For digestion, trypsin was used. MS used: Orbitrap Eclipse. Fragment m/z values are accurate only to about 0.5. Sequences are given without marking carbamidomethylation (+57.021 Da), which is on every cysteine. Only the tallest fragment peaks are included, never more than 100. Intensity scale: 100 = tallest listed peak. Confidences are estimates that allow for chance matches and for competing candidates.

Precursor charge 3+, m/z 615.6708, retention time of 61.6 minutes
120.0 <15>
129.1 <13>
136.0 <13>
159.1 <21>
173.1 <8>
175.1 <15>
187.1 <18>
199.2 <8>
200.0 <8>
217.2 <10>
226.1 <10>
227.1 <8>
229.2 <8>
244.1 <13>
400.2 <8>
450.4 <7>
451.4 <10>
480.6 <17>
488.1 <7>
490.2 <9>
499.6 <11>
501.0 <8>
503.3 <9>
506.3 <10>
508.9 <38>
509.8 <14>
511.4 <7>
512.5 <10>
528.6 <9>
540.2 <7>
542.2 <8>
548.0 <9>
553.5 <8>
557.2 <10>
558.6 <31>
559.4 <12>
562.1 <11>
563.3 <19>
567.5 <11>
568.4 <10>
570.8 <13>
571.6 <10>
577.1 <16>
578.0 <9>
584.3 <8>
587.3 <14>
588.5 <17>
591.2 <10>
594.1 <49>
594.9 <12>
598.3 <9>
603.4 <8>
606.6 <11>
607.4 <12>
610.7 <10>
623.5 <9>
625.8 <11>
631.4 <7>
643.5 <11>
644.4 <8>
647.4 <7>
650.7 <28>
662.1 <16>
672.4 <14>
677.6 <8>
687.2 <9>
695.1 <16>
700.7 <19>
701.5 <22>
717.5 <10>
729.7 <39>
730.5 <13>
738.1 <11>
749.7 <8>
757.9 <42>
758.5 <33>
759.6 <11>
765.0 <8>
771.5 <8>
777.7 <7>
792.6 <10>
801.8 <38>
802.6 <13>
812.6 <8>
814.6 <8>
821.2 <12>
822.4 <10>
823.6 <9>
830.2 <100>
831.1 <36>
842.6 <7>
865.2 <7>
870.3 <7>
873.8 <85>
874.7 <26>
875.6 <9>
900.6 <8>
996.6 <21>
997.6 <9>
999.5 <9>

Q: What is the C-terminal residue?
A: Arginine (R)

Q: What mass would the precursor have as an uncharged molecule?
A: Multiplying (m/z − 1.00728) by 3 gives a neutral mass of 1843.991 Da.

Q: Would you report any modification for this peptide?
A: No, nothing to report.

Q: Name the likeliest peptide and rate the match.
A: VSGSGGTLAVPSLRPSFGR
Conf.: very strong

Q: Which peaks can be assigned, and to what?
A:
m/z 175.1: y1
m/z 563.3: y5
m/z 508.9: y9++
m/z 558.6: y10++
m/z 594.1: y11++
m/z 650.7: y12++
m/z 729.7: y14++
m/z 757.9: y15++
m/z 801.8: y16++
m/z 830.2: y17++
m/z 873.8: y18++
m/z 187.1: b2
m/z 244.1: b3
m/z 814.6: y7-H2O
m/z 226.1: b3-H2O
m/z 159.1: a2
m/z 631.4: a8
m/z 120.0: F immonium